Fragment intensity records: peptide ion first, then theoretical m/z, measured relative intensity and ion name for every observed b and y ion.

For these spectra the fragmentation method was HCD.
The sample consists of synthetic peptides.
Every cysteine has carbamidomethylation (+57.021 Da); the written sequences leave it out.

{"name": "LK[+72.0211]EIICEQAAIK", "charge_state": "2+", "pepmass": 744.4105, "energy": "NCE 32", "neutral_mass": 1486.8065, "data": {"147.113": [54, "y1"], "260.197": [21, "y2"], "314.207": [96, "b2"], "331.234": [9, "y3"], "402.271": [14, "y4"], "443.250": [100, "b3"], "530.330": [16, "y5"], "543.779": [10, "b8(2+)"], "556.334": [27, "b4"], "587.810": [7, "y10(2+)"], "669.418": [2, "b5"], "1174.614": [3, "y10"], "1228.624": [1, "b10"], "1374.730": [1, "y11"]}}

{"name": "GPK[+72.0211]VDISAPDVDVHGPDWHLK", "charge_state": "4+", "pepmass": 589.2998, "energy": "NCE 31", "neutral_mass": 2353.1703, "data": {"147.113": [31, "y1"], "260.197": [19, "y2"], "285.150": [5, "b5(2+)"], "341.692": [1, "b6(2+)"], "355.198": [31, "b3"], "385.208": [8, "b7(2+)"], "426.722": [1, "y7(2+)"], "454.266": [10, "b4"], "469.253": [1, "b9(2+)"], "495.251": [17, "y8(2+)"], "505.584": [65, "y13(3+)"], "529.263": [3, "y14(3+)"], "544.785": [14, "y9(2+)"], "569.293": [43, "b5"], "583.335": [25, "y4"], "602.299": [9, "y10(2+)"], "633.814": [1, "b12(2+)"], "651.833": [21, "y11(2+)"], "653.315": [2, "b18(3+)"], "682.377": [20, "b6"], "698.362": [2, "y5"], "709.347": [17, "y12(2+)"], "757.873": [100, "y13(2+)"], "766.390": [1, "y20(3+)"], "769.409": [15, "b7"], "793.392": [7, "y14(2+)"], "795.415": [15, "y6"], "828.915": [1, "b16(2+)"], "836.908": [4, "y15(2+)"], "840.446": [4, "b8"], "852.436": [39, "y7"], "950.963": [1, "y17(2+)"], "989.495": [21, "y8"], "1088.564": [4, "y9"], "1203.591": [5, "y10"], "1302.659": [2, "y11"], "1417.686": [1, "y12"], "1514.739": [1, "y13"]}}

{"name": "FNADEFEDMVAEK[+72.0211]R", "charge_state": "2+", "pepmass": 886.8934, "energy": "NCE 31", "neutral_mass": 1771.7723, "data": {"175.119": [63, "y1"], "262.119": [100, "b2"], "333.156": [24, "b3"], "375.235": [42, "y2"], "448.183": [20, "b4"], "504.278": [25, "y3"], "575.315": [59, "y4"], "577.225": [7, "b5"], "674.383": [48, "y5"], "805.424": [40, "y6"], "813.359": [5, "y13(2+)"], "853.336": [6, "b7"], "920.451": [44, "y7"], "1049.493": [93, "y8"], "1196.562": [48, "y9"], "1325.604": [26, "y10"], "1440.631": [23, "y11"], "1511.668": [14, "y12"], "1625.711": [2, "y13"]}}

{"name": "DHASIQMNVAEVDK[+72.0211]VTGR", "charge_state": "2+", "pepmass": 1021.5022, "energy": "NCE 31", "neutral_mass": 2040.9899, "data": {"175.119": [46, "y1"], "232.140": [15, "y2"], "253.093": [99, "b2"], "324.130": [100, "b3"], "333.188": [17, "y3"], "411.162": [56, "b4"], "432.257": [19, "y4"], "524.246": [45, "b5"], "534.251": [17, "b10(2+)"], "632.373": [33, "y5"], "652.305": [44, "b6"], "747.400": [26, "y6"], "783.345": [15, "b7"], "846.468": [15, "y7"], "855.412": [4, "b15(2+)"], "895.459": [2, "y16(2+)"], "897.388": [32, "b8"], "963.989": [4, "y17(2+)"], "975.511": [12, "y8"], "996.457": [37, "b9"], "1046.548": [59, "y9"], "1067.494": [13, "b10"], "1145.616": [41, "y10"], "1196.536": [2, "b11"], "1259.659": [50, "y11"], "1390.699": [42, "y12"], "1518.758": [66, "y13"], "1610.748": [4, "b14"], "1631.842": [15, "y14"], "1709.816": [1, "b15"], "1718.874": [29, "y15"], "1789.911": [10, "y16"]}}

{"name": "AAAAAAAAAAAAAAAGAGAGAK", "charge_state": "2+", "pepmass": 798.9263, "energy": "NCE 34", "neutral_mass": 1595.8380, "data": {"143.081": [10, "b2"], "147.113": [43, "y1"], "214.119": [40, "b3"], "218.150": [8, "y2"], "275.171": [17, "y3"], "285.156": [72, "b4"], "346.208": [8, "y4"], "356.193": [97, "b5"], "403.230": [24, "y5"], "427.230": [100, "b6"], "474.267": [14, "y6"], "498.267": [93, "b7"], "531.289": [43, "y7"], "569.304": [95, "b8"], "602.326": [32, "y8"], "640.341": [51, "b9"], "673.363": [37, "y9"], "711.378": [27, "b10"], "744.400": [45, "y10"], "763.408": [11, "y21(2+)"], "782.416": [20, "b11"], "815.437": [44, "y11"], "853.453": [14, "b12"], "886.474": [65, "y12"], "957.511": [59, "y13"], "1028.548": [89, "y14"], "1099.585": [60, "y15"], "1170.623": [49, "y16"], "1241.660": [34, "y17"], "1312.697": [13, "y18"]}}

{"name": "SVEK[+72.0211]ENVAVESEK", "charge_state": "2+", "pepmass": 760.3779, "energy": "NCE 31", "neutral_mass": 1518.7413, "data": {"147.113": [6, "y1"], "187.108": [8, "b2"], "276.155": [3, "y2"], "316.150": [1, "b3"], "363.187": [6, "y3"], "438.227": [1, "y8(2+)"], "492.230": [6, "y4"], "516.266": [4, "b4"], "579.288": [1, "b10(2+)"], "591.298": [3, "y5"], "602.806": [1, "y10(2+)"], "645.309": [1, "b5"], "662.336": [9, "y6"], "667.328": [1, "y11(2+)"], "687.325": [1, "b12(2+)"], "761.404": [100, "y7"], "858.420": [1, "b7"], "875.447": [7, "y8"], "929.457": [1, "b8"], "1004.490": [10, "y9"], "1028.526": [1, "b9"], "1204.606": [5, "y10"], "1333.648": [3, "y11"]}}

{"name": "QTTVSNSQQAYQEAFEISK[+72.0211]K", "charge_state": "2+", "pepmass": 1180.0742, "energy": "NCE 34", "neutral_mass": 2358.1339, "data": {"147.113": [11, "y1"], "230.114": [41, "b2"], "331.161": [15, "b3"], "347.229": [34, "y2"], "430.230": [7, "b4"], "434.261": [100, "y3"], "547.345": [41, "y4"], "676.388": [39, "y5"], "718.337": [6, "b7"], "823.456": [40, "y6"], "846.395": [4, "b8"], "894.493": [42, "y7"], "1023.536": [25, "y8"], "1151.594": [23, "y9"], "1314.658": [41, "y10"], "1385.695": [31, "y11"], "1513.753": [17, "y12"], "1641.812": [3, "y13"], "1728.844": [9, "y14"], "1842.887": [4, "y15"], "1929.919": [10, "y16"]}}